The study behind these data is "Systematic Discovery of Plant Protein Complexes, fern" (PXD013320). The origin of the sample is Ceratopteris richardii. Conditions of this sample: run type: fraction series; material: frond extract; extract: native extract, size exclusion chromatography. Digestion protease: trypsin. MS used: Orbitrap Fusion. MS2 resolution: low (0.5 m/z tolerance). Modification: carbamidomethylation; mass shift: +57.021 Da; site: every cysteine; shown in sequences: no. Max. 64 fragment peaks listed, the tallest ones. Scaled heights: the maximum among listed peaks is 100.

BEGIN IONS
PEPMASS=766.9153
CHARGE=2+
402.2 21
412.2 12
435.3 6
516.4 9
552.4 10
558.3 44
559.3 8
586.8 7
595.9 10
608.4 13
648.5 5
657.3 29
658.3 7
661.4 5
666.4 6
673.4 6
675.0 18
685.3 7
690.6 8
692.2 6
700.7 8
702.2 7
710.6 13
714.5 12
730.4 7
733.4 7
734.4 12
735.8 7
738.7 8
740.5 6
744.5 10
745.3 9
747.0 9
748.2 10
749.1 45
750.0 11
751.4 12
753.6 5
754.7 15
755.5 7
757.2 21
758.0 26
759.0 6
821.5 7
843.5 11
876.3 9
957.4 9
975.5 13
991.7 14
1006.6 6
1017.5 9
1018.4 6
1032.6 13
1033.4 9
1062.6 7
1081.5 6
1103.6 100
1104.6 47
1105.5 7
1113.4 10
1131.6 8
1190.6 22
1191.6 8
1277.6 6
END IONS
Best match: IAASSPYWVGVQVR
P(correct): 99%
Elemental formula: C71H109N19O19
Precursor mass error: +0.9 ppm
Intensity explained: 55%
Cleavages seen: 11 of 13
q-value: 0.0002
Protein match: GST N-terminal domain-containing protein (KP509_26G044400, A0A8T2RMT4)
Protein positions: 272-285
Fragment annotation: 402.2 y3; 558.3 y5; 657.3 y6; 843.5 y7; 1006.6 y8; 1103.6 y9; 552.4 y9++; 1190.6 y10; 595.9 y10++; 1277.6 y11; 675.0 y12++; 710.6 y13++; 876.3 b8; 975.5 b9; 1032.6 b10; 1131.6 b11; 586.8 y10-H2O++; 412.2 b5-H2O; 957.4 b9-H2O; 758.0 precursor-H2O++; 559.3 y5 13C; 658.3 y6 13C; 1104.6 y9 13C; 1191.6 y10 13C